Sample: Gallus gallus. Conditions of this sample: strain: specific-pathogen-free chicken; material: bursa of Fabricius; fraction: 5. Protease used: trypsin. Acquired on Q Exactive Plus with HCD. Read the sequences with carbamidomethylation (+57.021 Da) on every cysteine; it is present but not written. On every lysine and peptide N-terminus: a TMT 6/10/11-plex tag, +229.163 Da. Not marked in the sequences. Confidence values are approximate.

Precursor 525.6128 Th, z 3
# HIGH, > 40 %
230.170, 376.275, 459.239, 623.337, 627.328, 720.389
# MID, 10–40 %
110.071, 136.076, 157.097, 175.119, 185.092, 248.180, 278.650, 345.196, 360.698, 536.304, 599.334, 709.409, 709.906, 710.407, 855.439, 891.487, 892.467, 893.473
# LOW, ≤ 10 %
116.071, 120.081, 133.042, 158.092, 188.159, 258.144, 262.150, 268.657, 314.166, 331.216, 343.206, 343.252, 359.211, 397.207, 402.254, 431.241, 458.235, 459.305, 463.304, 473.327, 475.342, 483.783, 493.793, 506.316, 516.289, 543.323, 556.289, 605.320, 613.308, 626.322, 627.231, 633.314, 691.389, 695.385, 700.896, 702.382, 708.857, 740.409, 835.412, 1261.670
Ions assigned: y1 +K at 376.275; y2 +C at 536.304; y2^2 at 268.657; y3 +S at 623.337; y4 +P at 720.389; y4^2 at 360.698; y5 +D at 835.412; b1 +D at 345.196; b2 +N at 459.239; b3 +P at 556.289; b4 +A at 627.328; b5 +L at 740.409; b6 +D at 855.439; y3-H2O at 605.320; y4-H2O at 702.382; a2 at 431.241; a4 at 599.334; PS-CO internal at 157.097; PS internal at 185.092; PALD internal at 397.207; imm(C(cam)) at 133.042; cleaved tag at 230.170
Possible peptides:
1) DNPALDPSCK (prob. 0.99)
Mods: only the fixed ones
Chemical formula: C61[13C]8H113N15[15N]2O22S
Error: -0.6 ppm
Intensity explained: 59%
Backbone bonds with an ion: 9 of 9
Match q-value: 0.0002
Measured neutral mass: 1573.817 Da
Stretches of unproven order: none